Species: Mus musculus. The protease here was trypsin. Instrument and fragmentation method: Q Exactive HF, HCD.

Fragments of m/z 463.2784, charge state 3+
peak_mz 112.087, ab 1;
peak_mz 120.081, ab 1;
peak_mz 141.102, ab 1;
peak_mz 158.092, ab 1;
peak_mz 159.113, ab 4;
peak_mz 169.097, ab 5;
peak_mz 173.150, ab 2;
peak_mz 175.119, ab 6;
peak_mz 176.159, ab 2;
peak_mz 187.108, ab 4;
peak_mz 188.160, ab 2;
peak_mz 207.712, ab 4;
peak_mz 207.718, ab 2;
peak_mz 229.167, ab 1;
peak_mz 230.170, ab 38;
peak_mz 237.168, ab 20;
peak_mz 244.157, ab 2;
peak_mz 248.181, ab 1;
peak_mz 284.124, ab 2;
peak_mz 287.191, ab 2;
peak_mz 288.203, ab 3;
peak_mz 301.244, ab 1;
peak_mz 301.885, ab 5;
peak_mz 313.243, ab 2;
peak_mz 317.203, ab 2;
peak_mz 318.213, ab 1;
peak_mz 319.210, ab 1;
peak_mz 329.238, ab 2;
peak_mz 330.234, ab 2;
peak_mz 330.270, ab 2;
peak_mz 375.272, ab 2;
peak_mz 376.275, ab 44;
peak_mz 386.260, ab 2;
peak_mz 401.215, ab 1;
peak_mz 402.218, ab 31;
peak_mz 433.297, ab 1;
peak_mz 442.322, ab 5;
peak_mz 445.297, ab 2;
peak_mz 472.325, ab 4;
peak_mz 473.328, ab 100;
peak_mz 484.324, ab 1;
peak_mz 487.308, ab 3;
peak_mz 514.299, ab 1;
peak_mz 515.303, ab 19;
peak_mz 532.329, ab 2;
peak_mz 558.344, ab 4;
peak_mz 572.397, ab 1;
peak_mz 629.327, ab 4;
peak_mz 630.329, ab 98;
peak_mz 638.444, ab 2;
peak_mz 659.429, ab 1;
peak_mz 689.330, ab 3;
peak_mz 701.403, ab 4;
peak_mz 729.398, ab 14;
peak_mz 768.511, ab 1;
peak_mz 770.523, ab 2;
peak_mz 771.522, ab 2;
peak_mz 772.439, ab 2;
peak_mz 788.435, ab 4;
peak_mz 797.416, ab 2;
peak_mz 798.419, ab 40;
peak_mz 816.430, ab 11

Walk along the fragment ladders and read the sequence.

The precursor sits at m/z 463.2784 with charge 3+, so the neutral mass is 1386.813 Da.

Take water plus a proton (19.018) as the start and read the y series from the C-terminus:
y1 376.275: +357.257 = K(+229.16)
y2 473.328: +97.053 = P
y3 572.397: +99.069 = V
y4 659.429: +87.032 = S
Step from the last y ion to MH+: 728.39 = residues left unassigned

The b-ion series, read from the N-terminus, with a start of 1.007 (one proton):
b1 287.191: +286.184 = G with the terminal +229.16
b2 402.218: +115.027 = D
b3 515.303: +113.085 = L/I
b4 630.329: +115.026 = D
b5 729.398: +99.069 = V
b6 816.430: +87.032 = S
Spacing between the final b ion and MH+ minus water: 553.38 = residues left unassigned

The matched peptide reads [TMT6plex]-GDIDVSVPK[TMT6plex] and has a calculated mass of 1386.812 Da. Note that the steps do not separate L from I.

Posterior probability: 0.99
Annotated peaks: VS-CO internal at 159.113 | VS-H2O internal at 169.097 | VS internal at 187.108 | intact tag at 230.170 | y2++ at 237.168 | b1 at 287.191 | y1 at 376.275 | b2 at 402.218 | y2 at 473.328 | a3 at 487.308 | b3 at 515.303 | y3 at 572.397 | b4 at 630.329 | y4 at 659.429 | a5 at 701.403 | b5 at 729.398 | a6 at 788.435 | b6-H2O at 798.419 | b6 at 816.430